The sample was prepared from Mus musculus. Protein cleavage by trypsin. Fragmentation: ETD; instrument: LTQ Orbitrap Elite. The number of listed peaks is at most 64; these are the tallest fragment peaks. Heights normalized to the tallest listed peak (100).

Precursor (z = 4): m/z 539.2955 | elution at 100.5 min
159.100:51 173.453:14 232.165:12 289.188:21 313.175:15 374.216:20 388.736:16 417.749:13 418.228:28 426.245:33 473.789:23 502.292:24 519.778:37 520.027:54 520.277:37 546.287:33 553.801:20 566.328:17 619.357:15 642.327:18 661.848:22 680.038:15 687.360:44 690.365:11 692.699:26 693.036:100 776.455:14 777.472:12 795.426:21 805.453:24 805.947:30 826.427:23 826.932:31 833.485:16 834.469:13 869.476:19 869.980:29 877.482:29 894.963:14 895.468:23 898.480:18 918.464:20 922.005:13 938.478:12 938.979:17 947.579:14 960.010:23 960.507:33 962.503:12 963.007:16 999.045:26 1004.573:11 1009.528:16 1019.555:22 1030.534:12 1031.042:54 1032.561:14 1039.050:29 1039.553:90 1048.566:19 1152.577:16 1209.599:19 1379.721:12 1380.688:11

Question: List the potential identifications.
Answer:
1. TLEGQLMQHPGLGIPRPGPR, probability 0.99

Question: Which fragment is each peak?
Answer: z1 at 159.100, c2 at 232.165, z3 at 313.175, z7^2 at 388.736, c4 at 418.228, y4 at 426.245, z9^2 at 473.789, c5 at 546.287, z5 at 566.328, z12^2 at 619.357, c12^2 at 661.848, c13^2 at 690.365, z7 at 776.455, z7+H at 777.472, c15^2 at 795.426, z15^2 at 805.453, z8 at 833.485, z16^2 at 869.476, z16^2 M+1 at 869.980, c8 at 918.464, c17^2 at 922.005, z9+H at 947.579, z18^2 at 962.503, z18^2 M+1 at 963.007, c19^2 at 999.045, c10 at 1152.577, c11 at 1209.599, c13 at 1379.721

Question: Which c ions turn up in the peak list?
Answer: c2, c4, c5, c8, c10, c11, c12, c13, c15, c17 and c19.